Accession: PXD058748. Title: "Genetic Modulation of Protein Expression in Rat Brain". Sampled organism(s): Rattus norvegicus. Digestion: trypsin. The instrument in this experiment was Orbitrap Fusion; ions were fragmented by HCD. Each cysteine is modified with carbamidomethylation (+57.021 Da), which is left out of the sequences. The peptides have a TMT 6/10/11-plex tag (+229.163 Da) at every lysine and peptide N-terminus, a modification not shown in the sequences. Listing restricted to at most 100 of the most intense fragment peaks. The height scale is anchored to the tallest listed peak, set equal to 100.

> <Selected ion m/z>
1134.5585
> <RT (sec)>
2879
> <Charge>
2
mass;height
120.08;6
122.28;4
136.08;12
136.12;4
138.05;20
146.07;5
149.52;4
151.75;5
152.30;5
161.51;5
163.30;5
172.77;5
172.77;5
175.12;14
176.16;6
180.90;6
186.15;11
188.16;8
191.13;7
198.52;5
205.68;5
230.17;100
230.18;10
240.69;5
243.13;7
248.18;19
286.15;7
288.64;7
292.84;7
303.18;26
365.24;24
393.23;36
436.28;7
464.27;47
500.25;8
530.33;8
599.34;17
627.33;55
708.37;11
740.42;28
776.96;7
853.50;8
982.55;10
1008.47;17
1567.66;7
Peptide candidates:
* YAYLLESTM(+15.99)NEYIEQR	confident, 99%
PTMs: oxidation on M9
Calculated mass: 2267.0983 Da
Precursor mass error: +1.8 ppm
Share of listed intensity explained: 65%
Backbone bonds with an ion: 9 of 15
Neutral mass: 2267.102 Da
Stretches of unproven order: S7-E11, Y12-E14
Fragment matches: 230.17 is whole tag | 627.33 is b3 | 464.27 is b2 | 393.23 is b1 | 740.42 is b4 | 303.18 is y2 | 365.24 is a1 | 599.34 is a3 | 175.12 is y1 | 136.08 is Y immonium | 708.37 is y5 | 982.55 is b6 | 853.50 is b5 | 243.13 is internal-LE | 436.28 is a2 | 286.15 is y2-NH3